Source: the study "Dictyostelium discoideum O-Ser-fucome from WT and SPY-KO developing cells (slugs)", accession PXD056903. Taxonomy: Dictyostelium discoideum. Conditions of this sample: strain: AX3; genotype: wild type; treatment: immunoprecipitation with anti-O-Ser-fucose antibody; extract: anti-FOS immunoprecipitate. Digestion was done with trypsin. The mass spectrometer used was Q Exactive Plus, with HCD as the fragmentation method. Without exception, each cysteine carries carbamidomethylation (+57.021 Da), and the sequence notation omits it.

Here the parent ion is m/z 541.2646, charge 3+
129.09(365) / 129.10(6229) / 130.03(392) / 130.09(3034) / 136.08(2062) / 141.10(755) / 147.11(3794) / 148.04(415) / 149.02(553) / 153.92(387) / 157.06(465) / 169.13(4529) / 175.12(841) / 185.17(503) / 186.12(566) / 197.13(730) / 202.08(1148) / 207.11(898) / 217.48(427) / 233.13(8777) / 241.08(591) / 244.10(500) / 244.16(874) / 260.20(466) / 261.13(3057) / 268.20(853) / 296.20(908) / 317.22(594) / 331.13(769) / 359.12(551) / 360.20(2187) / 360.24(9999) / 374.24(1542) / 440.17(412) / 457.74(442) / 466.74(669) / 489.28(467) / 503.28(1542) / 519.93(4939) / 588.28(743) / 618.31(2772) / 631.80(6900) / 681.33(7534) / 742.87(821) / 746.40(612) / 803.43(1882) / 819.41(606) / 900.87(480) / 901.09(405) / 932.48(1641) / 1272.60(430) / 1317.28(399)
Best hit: M[+15.9949]LVSNEEGKDEGGIK
Confidence: near certain
Monoisotopic mass: 1620.7665 Da
Precursor mass error: +3.4 ppm
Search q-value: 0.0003
Protein match: Uncharacterized protein (DDB_G0267828, Q55G46)
Position in protein: 723-737
Residues whose order the peaks leave open: M1-L2, N5-E6
Annotated peaks: y1 147.11 | y2 260.20 | y3 317.22 | y4 374.24 | y5 503.28 | y6 618.31 | y7 746.40 | y8 803.43 | y9 932.48 | y9^2 466.74 | y11^2 588.28 | y12^2 631.80 | y13^2 681.33 | b2 261.13 | b3 360.20 | y1-H2O 129.10 | y1-NH3 130.09 | y9-H2O^2 457.74 | b2-CH4SO 197.13 | b3-CH4SO 296.20 | a2 233.13 | p-CH4SO^3 519.93 | internal-GK 186.12 | internal-SN 202.08 | internal-SNE 331.13 | internal-DEGG 359.12